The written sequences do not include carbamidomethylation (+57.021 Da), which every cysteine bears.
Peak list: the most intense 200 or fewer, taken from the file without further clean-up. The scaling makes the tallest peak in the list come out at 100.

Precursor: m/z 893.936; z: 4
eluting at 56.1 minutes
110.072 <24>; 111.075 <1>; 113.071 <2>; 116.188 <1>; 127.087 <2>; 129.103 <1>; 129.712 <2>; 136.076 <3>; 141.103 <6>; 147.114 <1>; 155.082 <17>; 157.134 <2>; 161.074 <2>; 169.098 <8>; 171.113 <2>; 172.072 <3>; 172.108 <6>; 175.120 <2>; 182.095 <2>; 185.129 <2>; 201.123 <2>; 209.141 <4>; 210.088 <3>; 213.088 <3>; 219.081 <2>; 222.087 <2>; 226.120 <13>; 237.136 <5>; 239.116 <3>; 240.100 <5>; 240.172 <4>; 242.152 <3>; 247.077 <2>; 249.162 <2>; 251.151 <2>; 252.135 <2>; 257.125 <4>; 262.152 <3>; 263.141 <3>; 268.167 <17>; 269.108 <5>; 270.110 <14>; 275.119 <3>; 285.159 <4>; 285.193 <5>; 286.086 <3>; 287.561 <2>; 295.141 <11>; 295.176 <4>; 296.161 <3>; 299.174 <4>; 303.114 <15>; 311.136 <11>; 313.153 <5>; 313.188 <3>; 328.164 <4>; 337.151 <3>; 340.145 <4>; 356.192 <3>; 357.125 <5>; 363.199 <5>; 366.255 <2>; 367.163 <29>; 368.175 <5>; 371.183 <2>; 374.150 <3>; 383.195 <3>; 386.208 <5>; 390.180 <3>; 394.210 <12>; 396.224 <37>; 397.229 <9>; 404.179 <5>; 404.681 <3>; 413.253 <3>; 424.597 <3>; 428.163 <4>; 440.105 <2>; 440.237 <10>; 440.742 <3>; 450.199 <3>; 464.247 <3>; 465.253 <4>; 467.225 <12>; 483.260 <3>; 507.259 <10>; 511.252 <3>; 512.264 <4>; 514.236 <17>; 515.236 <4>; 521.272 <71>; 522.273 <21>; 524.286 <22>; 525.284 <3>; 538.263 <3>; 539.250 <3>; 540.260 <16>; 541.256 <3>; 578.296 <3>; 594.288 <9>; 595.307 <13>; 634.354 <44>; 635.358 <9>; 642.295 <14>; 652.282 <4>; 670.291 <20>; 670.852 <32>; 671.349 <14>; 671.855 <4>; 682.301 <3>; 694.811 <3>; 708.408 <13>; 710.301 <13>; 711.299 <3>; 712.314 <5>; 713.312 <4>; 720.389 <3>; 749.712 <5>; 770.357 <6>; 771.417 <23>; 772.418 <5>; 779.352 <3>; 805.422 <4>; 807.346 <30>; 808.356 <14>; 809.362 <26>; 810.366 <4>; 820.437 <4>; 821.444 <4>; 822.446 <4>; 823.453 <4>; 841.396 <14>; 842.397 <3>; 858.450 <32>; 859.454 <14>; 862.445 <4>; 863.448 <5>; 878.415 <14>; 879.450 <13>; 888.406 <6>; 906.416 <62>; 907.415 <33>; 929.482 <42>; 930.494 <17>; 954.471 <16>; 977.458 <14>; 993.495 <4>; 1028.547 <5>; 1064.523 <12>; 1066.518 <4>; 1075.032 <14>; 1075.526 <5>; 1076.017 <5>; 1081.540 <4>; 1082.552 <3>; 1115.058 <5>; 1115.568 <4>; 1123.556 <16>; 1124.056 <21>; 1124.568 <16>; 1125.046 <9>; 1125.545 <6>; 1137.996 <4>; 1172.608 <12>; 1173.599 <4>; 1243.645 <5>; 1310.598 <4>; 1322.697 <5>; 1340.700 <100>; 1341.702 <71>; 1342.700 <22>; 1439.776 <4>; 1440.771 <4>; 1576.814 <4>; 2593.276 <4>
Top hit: MDPGLQQALNGMAPPGDTAMHVPAGSVASHLGTTSR 0.99
Backbone bonds with an ion: 23 of 35; Species: Homo sapiens; Measured neutral mass: 3571.715 Da; Stretches of unproven order: M1-D2, P3-L5, N10-A13, P15-M20, G25-S26
What each peak is: {"110.072": "imm(H)", "111.075": "imm(H) 13C", "127.087": "int(PG-CO)", "141.103": "int(AP-CO)", "155.082": "int(PG)", "157.134": "int(AL-CO)", "169.098": "int(AP)", "171.113": "int(GL)", "172.072": "int(NG)", "175.120": "y1", "185.129": "int(AL)", "209.141": "int(HV-CO)", "213.088": "int(DP)", "219.081": "a2", "226.120": "int(PAG)", "237.136": "int(HV)", "242.152": "int(LQ)", "247.077": "b2", "251.151": "int(HL)", "252.135": "y5-H2O++", "257.125": "int(QQ)", "262.152": "y2", "268.167": "int(PGL)", "269.108": "int(MH)", "270.110": "int(DPG)", "285.159": "int(LNG)", "299.174": "int(GLQ)", "303.114": "int(NGM)", "313.153": "int(PAGS)", "313.188": "int(QAL)", "328.164": "int(QQA)", "340.145": "int(AMH)", "363.199": "y3", "367.163": "int(PPGD)", "368.175": "int(MHV)", "374.150": "int(NGMA)", "383.195": "int(DPGL)", "386.208": "y7++", "396.224": "int(PGLQ)", "397.229": "int(PGLQ) 13C", "464.247": "y4", "465.253": "y9++", "483.260": "int(PAGSVA)", "514.236": "b5", "515.236": "b5 13C", "521.272": "y5", "522.273": "y5 13C", "524.286": "int(PGLQQ)", "539.250": "int(PPGDTA)", "578.296": "y12-NH3++", "634.354": "y6", "635.358": "y6 13C", "642.295": "b6", "670.852": "y14++", "671.349": "y14++ 13C", "671.855": "y14++ 13C2", "720.389": "y15++", "770.357": "b7", "771.417": "y7", "772.418": "y7 13C", "841.396": "b8", "842.397": "b8 13C", "858.450": "y8", "859.454": "y8 13C", "929.482": "y9", "954.471": "b9", "1028.547": "y10", "1066.518": "y22-NH3++", "1075.032": "y22++", "1075.526": "y22++ 13C", "1115.058": "y23-NH3++", "1115.568": "y23-NH3++ 13C", "1123.556": "y23++", "1124.056": "y23++ 13C", "1172.608": "y12", "1243.645": "y13", "1310.598": "b13-NH3", "1322.697": "y14-H2O", "1340.700": "y14", "1341.702": "y14 13C", "1342.700": "y14 13C2", "1439.776": "y15", "1440.771": "y15 13C", "1576.814": "y16"}

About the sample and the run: The sample was taken from Homo sapiens. Enzyme used for proteolysis: trypsin. Precursors were fragmented using HCD.